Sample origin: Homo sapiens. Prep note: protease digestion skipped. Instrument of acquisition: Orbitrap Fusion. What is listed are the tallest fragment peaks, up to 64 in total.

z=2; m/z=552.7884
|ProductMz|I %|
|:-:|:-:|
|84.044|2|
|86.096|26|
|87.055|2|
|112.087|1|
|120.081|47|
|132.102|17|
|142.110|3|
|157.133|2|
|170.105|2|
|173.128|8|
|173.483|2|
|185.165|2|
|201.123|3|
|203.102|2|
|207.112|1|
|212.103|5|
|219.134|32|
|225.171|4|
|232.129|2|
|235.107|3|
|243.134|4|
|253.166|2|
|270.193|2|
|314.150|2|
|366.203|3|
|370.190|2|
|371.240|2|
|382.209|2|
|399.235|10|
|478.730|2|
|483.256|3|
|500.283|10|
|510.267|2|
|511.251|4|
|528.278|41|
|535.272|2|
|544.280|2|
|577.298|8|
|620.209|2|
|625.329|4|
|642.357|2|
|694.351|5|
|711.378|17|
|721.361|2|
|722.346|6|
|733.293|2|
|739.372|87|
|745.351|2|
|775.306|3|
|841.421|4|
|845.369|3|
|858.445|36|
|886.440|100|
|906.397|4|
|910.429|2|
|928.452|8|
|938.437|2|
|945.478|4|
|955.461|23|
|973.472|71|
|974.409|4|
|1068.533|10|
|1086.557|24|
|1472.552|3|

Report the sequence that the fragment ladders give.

The neutral mass is 1103.562 Da for the 2+ precursor at m/z 552.7884.

The y ions, taken from the C-terminus, build up from water plus a proton (19.018):
y1 132.102: +113.084 = L/I
y2 219.134: +87.032 = S
y3 366.203: +147.069 = F
y5 577.298: +211.095 = a gap, perhaps N + P
Intact peptide (MH+) less the final y ion: 527.27 = a gap, left open

b ions read from the N-terminal end; the starting point is a proton (1.007):
b2 270.193: +269.186 = a gap, perhaps L/I + R
b3 399.235: +129.042 = E
b4 528.278: +129.043 = E
b5 625.329: +97.051 = P
b6 739.372: +114.043 = N
b7 886.440: +147.068 = F
b8 973.472: +87.032 = S
End of the b ladder to MH+ - H2O: 113.09 = L/I

Putting the steps together: [269.186 Da]EEPNFSL. This is not a full sequence. Any L could be I.

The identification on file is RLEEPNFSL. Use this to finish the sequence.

RL accounts for the 269.186 gap (calc. 269.185).
Its calculated mass is 1103.561 Da, and the precursor gives 1103.562.

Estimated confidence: 99%
What each peak is: y1 132.102; y2 219.134; y3 366.203; y5 577.298; b2 270.193; b3 399.235; b4 528.278; b5 625.329; b6 739.372; b6++ 370.190; b7 886.440; b8 973.472; y2-H2O 201.123; b2-NH3 253.166; b3-NH3 382.209; b4-H2O 510.267; b4-NH3 511.251; b6-H2O 721.361; b6-NH3 722.346; b8-H2O 955.461; b8-NH3++ 478.730; a3 371.240; a4 500.283; a6 711.378; a7 858.445; a8 945.478; precursor-NH3++ 544.280; int. FS-CO 207.112; int. PN 212.103; int. FS 235.107; int. LE 243.134; immonium E-H2O 84.044; immonium L/I 86.096; immonium N 87.055; immonium R-NH3 112.087; immonium F 120.081